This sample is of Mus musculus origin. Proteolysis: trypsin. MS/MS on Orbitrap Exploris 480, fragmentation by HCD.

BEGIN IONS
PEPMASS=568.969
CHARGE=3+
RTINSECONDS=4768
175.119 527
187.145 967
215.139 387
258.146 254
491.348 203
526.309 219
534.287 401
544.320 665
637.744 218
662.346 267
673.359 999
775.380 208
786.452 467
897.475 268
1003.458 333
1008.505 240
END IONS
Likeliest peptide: KEYLQEQLEQLQR, 0.99
PTMs: none; Theoretical neutral mass: 1703.8842 Da; Intensity explained: 61%; Bonds covered: 7 of 12; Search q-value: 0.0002; Observed mass: 1703.885 Da; Order not fixed by the main ion series: K1-E2, Y3-L4, E6-Q7, Q10-Q12
Marked peaks:
mz,ion
673.359,y5
544.320,y4
175.119,y1
786.452,y6
534.287,b4
897.475,y7-NH3
662.346,b5
258.146,b2
526.309,y4-H2O